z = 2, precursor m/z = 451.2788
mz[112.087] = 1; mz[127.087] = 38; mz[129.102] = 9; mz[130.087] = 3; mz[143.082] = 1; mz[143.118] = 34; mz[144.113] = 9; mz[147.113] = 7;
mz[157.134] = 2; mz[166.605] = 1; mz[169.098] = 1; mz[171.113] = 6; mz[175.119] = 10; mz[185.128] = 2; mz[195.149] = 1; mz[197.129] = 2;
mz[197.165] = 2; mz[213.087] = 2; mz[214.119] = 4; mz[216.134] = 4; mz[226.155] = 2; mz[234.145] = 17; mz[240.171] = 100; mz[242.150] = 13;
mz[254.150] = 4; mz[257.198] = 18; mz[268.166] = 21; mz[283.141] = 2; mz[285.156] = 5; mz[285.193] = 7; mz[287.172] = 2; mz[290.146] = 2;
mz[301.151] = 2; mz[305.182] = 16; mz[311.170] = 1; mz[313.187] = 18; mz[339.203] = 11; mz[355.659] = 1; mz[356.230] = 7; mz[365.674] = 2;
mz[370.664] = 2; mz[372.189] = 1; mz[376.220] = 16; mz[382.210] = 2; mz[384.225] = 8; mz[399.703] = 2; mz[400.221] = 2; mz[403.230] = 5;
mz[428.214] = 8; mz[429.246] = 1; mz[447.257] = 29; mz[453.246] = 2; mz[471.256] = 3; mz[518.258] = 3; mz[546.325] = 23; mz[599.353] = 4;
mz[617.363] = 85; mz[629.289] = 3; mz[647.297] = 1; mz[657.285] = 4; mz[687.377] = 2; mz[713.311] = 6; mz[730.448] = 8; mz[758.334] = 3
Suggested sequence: (+43.01)-KIAVAAASK
P(correct): 0.90
Other candidates: K(+43.01)IAVAAASK [0.05]
Too few site-determining ions to place the modification firmly.
Theoretical neutral mass: 900.5393 Da; Precursor error: +4.2 ppm; Intensity explained: 62%; Bond coverage: 8 of 8; Protein: Cellular retinoic acid-binding protein 2 (CRABP2, P29373); Location: 31-39; Observed mass: 900.543 Da; Order not fixed by the main ion series: none
Interpreted peaks for the first candidate: {"129.102": "y1-H2O", "130.087": "y1-NH3", "143.082": "int(AA)", "143.118": "int(AV-CO)", "144.113": "a1", "147.113": "y1", "157.134": "int(IA-CO)", "171.113": "int(AV)", "185.128": "int(IA)", "214.119": "int(AAA)", "216.134": "y2-H2O", "234.145": "y2", "242.150": "int(AVA)", "257.198": "a2", "268.166": "b2-NH3", "285.193": "b2", "287.172": "y3-H2O", "301.151": "int(AAAS)", "305.182": "y3", "313.187": "int(AVAA)", "339.203": "b3-NH3", "356.230": "b3", "376.220": "y4", "429.246": "y5-H2O", "447.257": "y5", "546.325": "y6", "599.353": "y7-H2O", "617.363": "y7", "730.448": "y8"}

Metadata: The sample originates from Homo sapiens. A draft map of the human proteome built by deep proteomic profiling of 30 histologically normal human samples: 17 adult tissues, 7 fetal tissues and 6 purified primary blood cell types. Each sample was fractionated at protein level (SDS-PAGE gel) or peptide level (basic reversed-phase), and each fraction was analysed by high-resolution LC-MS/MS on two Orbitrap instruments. Experimental condition: clinical group: histologically normal; time: adult; material: esophagus; extract: basic reversed-phase peptide fractionation; method: basic reversed-phase fractionation, LTQ Orbitrap Velos; fraction: 01. The sample was digested using trypsin. Peptides were fragmented with HCD.